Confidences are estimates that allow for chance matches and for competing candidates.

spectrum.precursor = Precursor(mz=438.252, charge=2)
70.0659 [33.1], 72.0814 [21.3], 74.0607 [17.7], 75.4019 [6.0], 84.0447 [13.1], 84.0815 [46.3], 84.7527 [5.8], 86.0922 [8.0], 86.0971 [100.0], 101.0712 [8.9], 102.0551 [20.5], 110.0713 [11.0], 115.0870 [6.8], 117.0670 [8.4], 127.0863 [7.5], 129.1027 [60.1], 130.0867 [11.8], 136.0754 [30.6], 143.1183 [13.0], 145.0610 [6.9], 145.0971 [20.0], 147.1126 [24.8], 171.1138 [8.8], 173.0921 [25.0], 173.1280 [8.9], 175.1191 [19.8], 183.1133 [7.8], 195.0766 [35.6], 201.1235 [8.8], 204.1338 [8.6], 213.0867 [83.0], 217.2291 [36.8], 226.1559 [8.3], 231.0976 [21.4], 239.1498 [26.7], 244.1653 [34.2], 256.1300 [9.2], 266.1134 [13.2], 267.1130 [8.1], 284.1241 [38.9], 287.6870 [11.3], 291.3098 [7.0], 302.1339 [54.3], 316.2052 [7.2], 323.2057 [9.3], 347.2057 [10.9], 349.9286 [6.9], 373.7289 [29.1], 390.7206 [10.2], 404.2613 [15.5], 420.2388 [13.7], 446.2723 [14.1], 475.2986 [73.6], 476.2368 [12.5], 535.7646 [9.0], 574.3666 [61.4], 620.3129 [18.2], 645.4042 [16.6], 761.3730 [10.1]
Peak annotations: 147.11 [y1], 404.26 [y3], 475.30 [y4], 574.37 [y5], 287.69 [y5 2+], 645.40 [y6], 323.21 [y6 2+], 373.73 [y7 2+], 231.10 [b2], 302.13 [b3], 129.10 [y1-H2O], 130.09 [y1-NH3], 213.09 [b2-H2O], 284.12 [b3-H2O], 102.06 [a1], 72.08 [immonium V], 74.06 [immonium T], 84.08 [immonium K-NH3]
Interpretation: [Acetyl]-STAVATRK
Conf.: confident
Molecular formula: C36H66N12O13
Calculated mass: 874.4872 Da
Protein: U3 small nucleolar RNA-interacting protein 2 (Rrp9, Q91WM3)
Residues: 2-9
Species: Mus musculus
Precursor neutral mass: 874.489 Da

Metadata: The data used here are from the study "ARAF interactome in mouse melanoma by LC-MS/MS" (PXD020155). Source species: Mus musculus. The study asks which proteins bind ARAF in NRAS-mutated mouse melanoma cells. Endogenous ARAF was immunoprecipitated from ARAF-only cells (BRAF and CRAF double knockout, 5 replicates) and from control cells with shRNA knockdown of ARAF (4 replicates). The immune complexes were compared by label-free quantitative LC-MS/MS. Enzyme: trypsin. Peptides were fragmented with HCD and the spectra were recorded on Q Exactive HF-X.